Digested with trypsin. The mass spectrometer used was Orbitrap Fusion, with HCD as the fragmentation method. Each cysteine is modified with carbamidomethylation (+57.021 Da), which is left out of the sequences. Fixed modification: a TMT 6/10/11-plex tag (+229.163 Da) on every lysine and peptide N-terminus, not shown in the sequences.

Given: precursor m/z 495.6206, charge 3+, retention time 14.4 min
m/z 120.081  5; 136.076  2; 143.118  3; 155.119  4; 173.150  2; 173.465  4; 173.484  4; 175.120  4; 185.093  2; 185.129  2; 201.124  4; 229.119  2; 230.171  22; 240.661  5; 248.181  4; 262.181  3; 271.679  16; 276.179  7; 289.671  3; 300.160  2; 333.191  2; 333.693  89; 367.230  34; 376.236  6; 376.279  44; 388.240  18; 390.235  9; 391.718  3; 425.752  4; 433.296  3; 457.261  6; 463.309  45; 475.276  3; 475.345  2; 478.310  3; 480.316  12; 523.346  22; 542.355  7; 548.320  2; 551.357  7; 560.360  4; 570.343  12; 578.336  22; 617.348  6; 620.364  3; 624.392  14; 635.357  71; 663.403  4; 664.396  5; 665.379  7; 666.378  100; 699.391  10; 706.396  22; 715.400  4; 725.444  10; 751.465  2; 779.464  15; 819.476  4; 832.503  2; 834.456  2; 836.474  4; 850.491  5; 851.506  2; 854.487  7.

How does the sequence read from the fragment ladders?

The 3+ precursor ion, m/z 495.6206, has neutral mass 1483.840 Da.

y series, read from the C-terminus, starting from water plus a proton (19.018):
y1 376.279: +357.261 = K(+229.16)
y2 463.309: +87.030 = S
y3 578.336: +115.027 = possibly D
y4 635.357: +57.021 = G
y5 706.396: +71.039 = A
y6 819.476: +113.080 = L/I
Step from the last y ion to MH+: 665.37 = an unresolved gap

b series from the N-terminal end, starting value H+ (1.007):
b1 367.230: +366.223 = H with the terminal +229.16
b2 480.316: +113.086 = L/I
b3 551.357: +71.041 = A
b4 666.378: +115.021 = D
b5 779.464: +113.086 = L/I

Combined: HLADLAG[gap 115.027]SK. These steps give only the mass of each gap. L is written for L/I.

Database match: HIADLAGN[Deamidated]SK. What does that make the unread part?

The gap of 115.027 is N[Deamidated], calculated 115.027.
Calculated mass 1483.840 Da; observed 1483.840 Da.

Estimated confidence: 0.99
Peak assignments:
y_1	376.279
y_2	463.309
y_3	578.336
y_3++	289.671
y_4	635.357
y_5	706.396
y_6	819.476
b_1	367.230
b_2	480.316
b_2++	240.661
b_3	551.357
b_3++	276.179
b_4	666.378
b_4++	333.693
b_5	779.464
b_5++	390.235
b_6++	425.752
y_4-H2O	617.348
a_5	751.465
internal-IA	185.129
internal-DL-CO	201.124
internal-DL	229.119
cleaved tag	230.171